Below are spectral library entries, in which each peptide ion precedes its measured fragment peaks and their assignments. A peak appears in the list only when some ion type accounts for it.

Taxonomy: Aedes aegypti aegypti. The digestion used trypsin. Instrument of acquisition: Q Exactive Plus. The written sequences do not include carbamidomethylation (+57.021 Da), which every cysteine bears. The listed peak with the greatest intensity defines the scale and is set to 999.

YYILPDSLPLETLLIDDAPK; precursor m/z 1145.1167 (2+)
129.102 25 y1-H2O
136.076 252 immonium Y
199.180 28 internal IL-CO
213.087 42 internal PD
227.175 21 internal IL
244.165 65 y2
249.160 23 internal YI-CO
277.154 58 internal YI
282.108 42 internal PDS-H2O
299.139 315 a2
300.118 89 internal PDS
315.203 29 y3
327.133 999 b2
340.186 32 internal PLE
390.238 49 internal YIL
413.202 92 y4-NH3
430.229 36 y4
440.217 465 b3
525.307 28 a4
545.256 66 y5
553.304 39 b4
554.317 39 internal PLETL
658.340 55 y6
667.402 62 internal PLETLL
771.424 58 y7
852.411 35 b7
868.972 37 y16^2
869.469 43 y16^2 M+1
884.509 33 y8
925.514 21 y17^2
985.557 50 y9
1114.600 36 y10
1324.734 433 y12
1437.819 34 y13
1524.850 44 y14
1639.880 24 y15
1718.921 21 y16-H2O
1736.931 395 y16
1850.020 30 y17
Estimated probability: 0.99

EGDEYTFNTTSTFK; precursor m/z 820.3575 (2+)
102.055 315 a1
120.081 264 immonium F
129.102 292 y1-H2O
130.086 109 y1-NH3
136.076 517 immonium Y
147.113 232 y1
169.060 93 b2-H2O
173.055 87 internal GD
245.077 489 internal DE
247.108 93 internal YT-H2O
265.119 133 internal YT
284.088 482 b3-H2O
293.113 115 internal EY
294.181 185 y2
302.098 310 b3
395.228 134 y3
403.144 99 a4
408.139 52 internal DEY
413.129 338 b4-H2O
431.140 176 b4
465.160 42 internal GDEY
482.261 213 y4
576.191 79 b5-H2O
583.310 180 y5
677.239 143 b6-H2O
684.357 271 y6
781.364 98 y7-NH3
798.396 478 y7
928.443 42 y8-NH3
945.466 728 y8
1028.498 136 y9-H2O
1046.515 999 y9
1209.577 365 y10
Estimated probability: 0.99